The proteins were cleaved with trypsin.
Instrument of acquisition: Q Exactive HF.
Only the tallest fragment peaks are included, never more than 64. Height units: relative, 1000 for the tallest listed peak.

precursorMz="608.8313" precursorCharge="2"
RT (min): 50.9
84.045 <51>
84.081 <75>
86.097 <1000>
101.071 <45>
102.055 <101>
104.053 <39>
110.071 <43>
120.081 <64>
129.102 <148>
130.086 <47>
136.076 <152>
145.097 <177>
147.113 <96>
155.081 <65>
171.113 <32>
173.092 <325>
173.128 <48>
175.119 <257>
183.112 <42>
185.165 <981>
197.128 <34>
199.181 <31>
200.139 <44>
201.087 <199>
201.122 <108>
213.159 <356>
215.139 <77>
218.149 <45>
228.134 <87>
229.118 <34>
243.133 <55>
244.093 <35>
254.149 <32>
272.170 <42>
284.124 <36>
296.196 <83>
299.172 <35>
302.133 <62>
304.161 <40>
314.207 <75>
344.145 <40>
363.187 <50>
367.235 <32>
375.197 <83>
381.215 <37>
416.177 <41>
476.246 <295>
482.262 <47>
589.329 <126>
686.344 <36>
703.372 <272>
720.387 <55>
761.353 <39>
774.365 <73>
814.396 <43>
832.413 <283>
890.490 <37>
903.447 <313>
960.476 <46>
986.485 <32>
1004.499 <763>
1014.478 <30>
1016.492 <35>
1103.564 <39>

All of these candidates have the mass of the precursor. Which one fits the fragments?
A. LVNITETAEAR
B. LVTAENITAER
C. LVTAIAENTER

LVTAENITAER, choice B. Number of matched b and y ions: 5 for A, 12 for B and 8 for C.

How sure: confident
Fragment annotation: 86.097 -> imm L/I; 185.165 -> a2; 1004.499 -> y9; 213.159 -> b2; 173.092 -> internal TA; 903.447 -> y8; 476.246 -> y4; 832.413 -> y7; 703.372 -> y6; 175.119 -> y1; 201.087 -> internal AE; 145.097 -> internal TA-CO; 589.329 -> y5; 201.122 -> internal VT; 102.055 -> imm E; 228.134 -> internal NI; 375.197 -> y3; 296.196 -> b3-H2O; 215.139 -> internal IT; 314.207 -> b3; 155.081 -> internal TA-H2O; 302.133 -> internal TAE; 84.045 -> imm E-H2O; 173.128 -> internal VT-CO; 200.139 -> internal NI-CO; 814.396 -> y7-H2O; 183.112 -> internal VT-H2O; 416.177 -> internal TAEN; 304.161 -> y2; 1103.564 -> y10; 686.344 -> y6-NH3; 284.124 -> internal TAE-H2O; 244.093 -> internal EN; 197.128 -> internal IT-H2O; 367.235 -> b4-H2O; 986.485 -> y9-H2O